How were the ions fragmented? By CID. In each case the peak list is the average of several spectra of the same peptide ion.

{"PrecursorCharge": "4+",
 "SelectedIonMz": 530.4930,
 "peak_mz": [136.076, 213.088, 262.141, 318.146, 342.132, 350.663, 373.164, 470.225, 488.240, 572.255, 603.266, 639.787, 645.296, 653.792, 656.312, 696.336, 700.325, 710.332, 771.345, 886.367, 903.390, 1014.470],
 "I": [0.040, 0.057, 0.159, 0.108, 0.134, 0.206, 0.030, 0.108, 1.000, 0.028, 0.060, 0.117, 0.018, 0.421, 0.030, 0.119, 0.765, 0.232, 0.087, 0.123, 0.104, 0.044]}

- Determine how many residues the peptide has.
  It contains 17 residues.

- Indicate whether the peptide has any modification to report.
  No, nothing to report.

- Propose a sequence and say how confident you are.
  1. KPEDWDDKEYIPDPEDK	0.99

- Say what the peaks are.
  {"262.141": "y2", "488.240": "y4", "603.266": "y5", "700.325": "y6", "350.663": "y6^2", "470.225": "b4", "656.312": "b5", "771.345": "b6", "886.367": "b7", "1014.470": "b8", "572.255": "b9^2", "653.792": "b10^2", "710.332": "b11^2", "213.088": "internal PD", "342.132": "internal PED", "136.076": "imm Y"}

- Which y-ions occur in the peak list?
  y2, y4, y5 and y6.